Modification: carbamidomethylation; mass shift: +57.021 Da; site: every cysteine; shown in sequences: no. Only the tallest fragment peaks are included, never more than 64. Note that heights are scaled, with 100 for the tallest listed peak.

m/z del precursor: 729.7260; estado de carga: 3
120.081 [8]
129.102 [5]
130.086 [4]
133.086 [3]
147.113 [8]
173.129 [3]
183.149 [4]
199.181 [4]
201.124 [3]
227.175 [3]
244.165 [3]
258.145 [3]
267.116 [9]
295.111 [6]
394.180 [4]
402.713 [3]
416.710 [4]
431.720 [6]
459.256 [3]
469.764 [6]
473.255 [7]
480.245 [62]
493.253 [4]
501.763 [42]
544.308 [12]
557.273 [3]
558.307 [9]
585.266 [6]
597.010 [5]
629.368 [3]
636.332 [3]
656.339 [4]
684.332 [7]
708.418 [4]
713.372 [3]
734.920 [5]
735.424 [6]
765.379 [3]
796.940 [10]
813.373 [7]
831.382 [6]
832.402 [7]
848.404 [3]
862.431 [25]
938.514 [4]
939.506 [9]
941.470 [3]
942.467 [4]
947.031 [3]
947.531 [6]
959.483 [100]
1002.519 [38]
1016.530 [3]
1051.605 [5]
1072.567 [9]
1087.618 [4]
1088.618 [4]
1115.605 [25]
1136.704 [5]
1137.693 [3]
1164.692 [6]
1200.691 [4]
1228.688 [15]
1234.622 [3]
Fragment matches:
y1 +K 147.113
y5 636.332
y6 +E 765.379
y7 +P 862.431
y7^2+ 431.720
y8 +P 959.483
y8^2+ 480.245
y9 +L 1072.567
y17^2+ 947.031
b2 +M[Oxidation]F 295.111
b3 +V 394.180
b7^2+ 416.710
b8^2+ +L 473.255
b9 +G 1002.519
b9^2+ 501.763
b10 +I 1115.605
b10^2+ 558.307
b11 +L 1228.688
y1-18 129.102
y1-17 130.086
y2-18 258.145
y8-18 941.470
y17-17^2+ 938.514
b9-17^2+ 493.253
b10-64 1051.605
b11-64 1164.692
a2 267.116
a11 1200.691
internal IL-28 199.181
internal IL 227.175
internal PPENF 585.266
internal PPENFV 684.332
imm. F 120.081
y8-18 isotope 942.467
y17^2+ isotope 947.531
Leading candidate: M[Oxidation]FVNRPALGILPPENFVEK 99%
Modified residues: oxidation on M1 | Molecular formula: C101H159N25O27S | Mass error: +0.2 ppm | Matched intensity: 77% | Backbone bonds with an ion: 11 of 18 | Species: Homo sapiens | Neutral mass: 2186.156 Da

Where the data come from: Organism: Homo sapiens. Experimental condition: method: Q Exactive, LC-MS/MS. Tandem mass spectra were obtained by HCD.